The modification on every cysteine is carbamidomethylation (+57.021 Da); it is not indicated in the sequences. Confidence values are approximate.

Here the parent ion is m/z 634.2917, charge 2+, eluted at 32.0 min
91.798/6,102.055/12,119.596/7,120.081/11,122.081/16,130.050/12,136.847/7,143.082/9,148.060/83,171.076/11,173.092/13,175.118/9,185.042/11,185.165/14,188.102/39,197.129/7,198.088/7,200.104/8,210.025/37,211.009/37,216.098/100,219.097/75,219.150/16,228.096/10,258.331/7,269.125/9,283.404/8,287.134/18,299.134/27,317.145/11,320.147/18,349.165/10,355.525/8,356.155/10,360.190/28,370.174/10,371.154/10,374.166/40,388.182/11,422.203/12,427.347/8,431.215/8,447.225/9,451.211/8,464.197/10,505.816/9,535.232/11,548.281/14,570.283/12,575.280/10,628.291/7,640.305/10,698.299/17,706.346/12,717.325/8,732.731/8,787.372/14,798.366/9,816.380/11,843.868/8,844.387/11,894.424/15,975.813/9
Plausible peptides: {"NTASPVYAGSTAE": "99%"}
Modifications: none; Calculated monoisotopic mass: 1266.5728 Da; Intensity explained: 57%; Bonds covered: 9 of 12; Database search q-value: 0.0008; Protein match: Phycobilisome 32.1 kDa linker polypeptide, phycocyanin-associated, rod 2 (cpcC2, P73204); Cleavage: one end was not made by the enzyme
Labelled peaks: 216.098 -> b2, 148.060 -> y1, 219.097 -> y2, 374.166 -> b4, 188.102 -> a2, 360.190 -> internal-PVY, 287.134 -> b3, 320.147 -> y3, 698.299 -> y7, 894.424 -> y9, 787.372 -> b8-NH3, 173.092 -> internal-TA, 102.055 -> Imm-E, 570.283 -> b6, 130.050 -> y1-H2O, 317.145 -> internal-AGST, 535.232 -> y6, 844.387 -> b9-NH3, 575.280 -> internal-PVYAGS, 464.197 -> y5, 356.155 -> b4-H2O, 447.225 -> internal-SPVY, 269.125 -> b3-H2O, 197.129 -> internal-PV, 198.088 -> b2-H2O

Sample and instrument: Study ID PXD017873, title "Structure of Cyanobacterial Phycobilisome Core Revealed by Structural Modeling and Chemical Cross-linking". Origin (species): Synechocystis sp. PCC 6803 substr. GT-S. The study aims to model the structure of the cyanobacterial phycobilisome core and its coupling to the photosystems. Isolated phycobilisome core preparations were cross-linked with an isotope-coded cross-linker, and the cross-links were identified by mass spectrometry. The cross-link restraints were combined with homology modeling. Sample conditions: treatment: BS3 chemical cross-linking. The proteins underwent trypsin digestion. Spectra from Q Exactive HF.